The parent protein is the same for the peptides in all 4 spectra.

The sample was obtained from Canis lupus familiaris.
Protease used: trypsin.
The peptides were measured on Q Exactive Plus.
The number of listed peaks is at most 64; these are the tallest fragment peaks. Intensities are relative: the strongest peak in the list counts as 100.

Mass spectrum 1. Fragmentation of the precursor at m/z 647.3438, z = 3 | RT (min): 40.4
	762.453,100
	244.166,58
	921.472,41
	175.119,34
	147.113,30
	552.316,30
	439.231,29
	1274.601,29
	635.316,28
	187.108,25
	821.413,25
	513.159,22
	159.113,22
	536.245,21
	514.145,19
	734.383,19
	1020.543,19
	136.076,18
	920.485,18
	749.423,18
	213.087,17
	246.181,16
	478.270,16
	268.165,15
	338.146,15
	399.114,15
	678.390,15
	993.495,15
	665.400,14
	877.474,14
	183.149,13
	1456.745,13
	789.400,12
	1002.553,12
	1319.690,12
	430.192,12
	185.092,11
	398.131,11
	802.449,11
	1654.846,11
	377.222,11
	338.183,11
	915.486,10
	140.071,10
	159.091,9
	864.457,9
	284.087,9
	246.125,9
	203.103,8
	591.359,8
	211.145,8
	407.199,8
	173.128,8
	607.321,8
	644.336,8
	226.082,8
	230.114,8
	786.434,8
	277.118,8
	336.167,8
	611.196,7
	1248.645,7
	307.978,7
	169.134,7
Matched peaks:
y1 +K 147.113
y2 +V 246.181
y3 +M 377.222
y4 +T 478.270
y5 +L 591.359
y6 +S 678.390
y7 +A 749.423
y8 +D 864.457
y9 +G 921.472
y10 +V 1020.543
y12 +EV 1248.645
y13 +A 1319.690
y14 +H 1456.745
y16 +PT 1654.846
b2 +VS 187.108
b8 821.413
b9 +V 920.485
b3-H2O 268.165
a2 159.113
int PTH 336.167
int HAE 338.146
int PTHAE 536.245
int PTHAEV 635.316
Assignment: VSVPTHAEVVGDASLTMVK
Estimated probability: 99%
Alternative assignments: none close

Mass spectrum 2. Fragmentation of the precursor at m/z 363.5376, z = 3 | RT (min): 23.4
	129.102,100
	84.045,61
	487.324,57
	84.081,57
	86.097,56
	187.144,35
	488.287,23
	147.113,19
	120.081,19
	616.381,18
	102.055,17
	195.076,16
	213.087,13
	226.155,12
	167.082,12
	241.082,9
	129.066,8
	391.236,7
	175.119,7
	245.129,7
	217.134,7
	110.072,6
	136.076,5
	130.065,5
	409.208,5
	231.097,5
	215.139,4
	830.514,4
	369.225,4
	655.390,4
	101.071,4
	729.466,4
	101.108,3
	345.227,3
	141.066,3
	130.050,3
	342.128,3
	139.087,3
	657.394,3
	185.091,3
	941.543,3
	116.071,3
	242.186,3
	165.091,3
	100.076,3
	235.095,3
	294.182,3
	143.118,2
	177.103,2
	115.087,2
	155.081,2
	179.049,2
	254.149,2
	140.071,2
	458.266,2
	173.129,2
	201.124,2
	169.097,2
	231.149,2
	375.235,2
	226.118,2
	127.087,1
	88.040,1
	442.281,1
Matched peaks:
y1 +K 147.113
y3 +FP 391.236
y4 +P 488.287
y5 +K 616.381
y6 +I 729.466
y7 +T 830.514
y1-H2O 129.102
y2-H2O 226.155
y8-H2O 941.543
b2-H2O 241.082
b3-H2O 342.128
a1 102.055
a2 231.097
imm E-H2O 84.045
imm K-NH3 84.081
imm L/I 86.097
imm K 101.108
imm F 120.081
Assignment: EETIKPFPK
Estimated probability: 99%
Alternative assignments: none close

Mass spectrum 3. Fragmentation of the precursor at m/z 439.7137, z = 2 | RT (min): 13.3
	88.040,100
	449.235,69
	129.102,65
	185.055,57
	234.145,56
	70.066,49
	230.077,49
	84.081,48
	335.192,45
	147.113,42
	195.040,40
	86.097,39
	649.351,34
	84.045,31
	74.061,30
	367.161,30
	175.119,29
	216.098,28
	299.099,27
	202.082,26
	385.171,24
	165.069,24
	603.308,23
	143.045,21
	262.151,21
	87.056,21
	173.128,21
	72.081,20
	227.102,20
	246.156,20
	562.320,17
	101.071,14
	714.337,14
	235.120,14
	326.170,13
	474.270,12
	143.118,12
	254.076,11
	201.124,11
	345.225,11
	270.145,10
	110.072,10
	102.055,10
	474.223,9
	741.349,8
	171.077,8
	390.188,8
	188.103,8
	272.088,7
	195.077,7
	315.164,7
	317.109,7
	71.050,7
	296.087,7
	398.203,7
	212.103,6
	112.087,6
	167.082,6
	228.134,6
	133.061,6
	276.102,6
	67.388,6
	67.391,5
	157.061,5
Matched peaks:
y1 +K 147.113
y2 +S 234.145
y3 +T 335.192
y4 +N 449.235
y5 +I 562.320
y6 +S 649.351
b2 +DN 230.077
b3 +S 317.109
y1-H2O 129.102
b3-H2O 299.099
a1 88.040
a2 202.082
int NSI 315.164
imm T 74.061
imm K-NH3 84.081
imm L/I 86.097
imm N 87.056
Assignment: DNSINTSK
Estimated probability: 99%
Alternative assignments: none close

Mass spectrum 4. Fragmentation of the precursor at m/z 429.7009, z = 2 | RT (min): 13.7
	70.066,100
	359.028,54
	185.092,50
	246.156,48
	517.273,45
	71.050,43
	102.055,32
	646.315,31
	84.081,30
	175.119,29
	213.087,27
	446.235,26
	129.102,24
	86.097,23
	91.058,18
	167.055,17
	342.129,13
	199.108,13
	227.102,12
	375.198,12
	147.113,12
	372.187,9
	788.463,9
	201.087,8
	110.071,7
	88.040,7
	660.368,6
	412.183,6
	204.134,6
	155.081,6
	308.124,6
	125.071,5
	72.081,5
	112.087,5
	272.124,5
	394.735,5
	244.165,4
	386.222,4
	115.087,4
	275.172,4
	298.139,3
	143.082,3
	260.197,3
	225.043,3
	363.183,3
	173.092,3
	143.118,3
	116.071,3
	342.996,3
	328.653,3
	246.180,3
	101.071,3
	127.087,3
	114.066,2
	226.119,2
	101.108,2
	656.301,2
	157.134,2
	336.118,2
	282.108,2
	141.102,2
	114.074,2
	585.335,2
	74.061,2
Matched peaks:
y1 +R 175.119
y2 +A 246.156
y3 +E 375.198
y4 +A 446.235
y5 +A 517.273
y6 +E 646.315
y7²⁺ +P 372.187
b2 +DP 213.087
b3 +E 342.129
y7-H2O²⁺ 363.183
a1 88.040
a2 185.092
int AA-CO 115.087
int AA 143.082
int EA-CO 173.092
int PE-CO 199.108
int EA 201.087
int PE 227.102
int EAA 272.124
int PEA 298.139
imm P 70.066
imm E 102.055
imm R-NH3 112.087
Assignment: DPEAAEAR
Estimated probability: 99%
Alternative assignments: none close

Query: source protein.
Versican core protein (VCAN, A0A8P0NAS1).